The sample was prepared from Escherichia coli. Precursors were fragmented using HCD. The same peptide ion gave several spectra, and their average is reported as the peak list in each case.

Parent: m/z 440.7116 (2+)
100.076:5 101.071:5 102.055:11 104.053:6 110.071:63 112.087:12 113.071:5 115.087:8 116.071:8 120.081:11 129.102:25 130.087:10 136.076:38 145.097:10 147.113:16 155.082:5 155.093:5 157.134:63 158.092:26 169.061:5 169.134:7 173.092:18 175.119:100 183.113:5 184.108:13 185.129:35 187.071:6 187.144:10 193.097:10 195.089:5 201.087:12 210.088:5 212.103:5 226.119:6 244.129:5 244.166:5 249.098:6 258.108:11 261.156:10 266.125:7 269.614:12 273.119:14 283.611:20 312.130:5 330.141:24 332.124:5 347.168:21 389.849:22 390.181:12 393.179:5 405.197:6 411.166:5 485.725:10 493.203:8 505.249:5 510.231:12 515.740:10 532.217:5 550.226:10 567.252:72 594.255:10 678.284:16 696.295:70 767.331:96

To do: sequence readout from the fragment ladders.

Since the precursor at m/z 440.7116 has charge 2+, its neutral mass is 879.409 Da.

y series (read from the C-terminus; start 19.018, water plus a proton):
y1 175.119: +156.101 = R
y3 347.168: +172.049 = a gap, perhaps D + G
y4 510.231: +163.063 = Y
y5 567.252: +57.021 = G
y6 696.295: +129.043 = E
y7 767.331: +71.036 = A
What remains between the final y ion and the whole peptide (MH+)? 113.08 = L/I

Partial sequence: LAEGY<gap 172.049>R. Each L may be isoleucine.

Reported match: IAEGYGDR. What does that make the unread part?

Gap 172.049 -> GD (172.048)
Calculated mass 879.409 Da; observed 879.409 Da.

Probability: 99%
What each peak is:
ion	m/z
y(1)	175.119
y(3)	347.168
y(4)	510.231
y(5)	567.252
y(6)	696.295
y(7)	767.331
b(2)	185.129
y(1)-NH3	158.092
y(2)-NH3	273.119
y(3)-NH3	330.141
y(4)-NH3	493.203
y(5)-NH3	550.226
y(6)-H2O	678.284
a(2)	157.134
int. EG-H2O	169.061
int. AE-CO	173.092
int. EG	187.071
int. AE	201.087
int. AEG	258.108
imm(E)	102.055
imm(R-NH3)	112.087
imm(Y)	136.076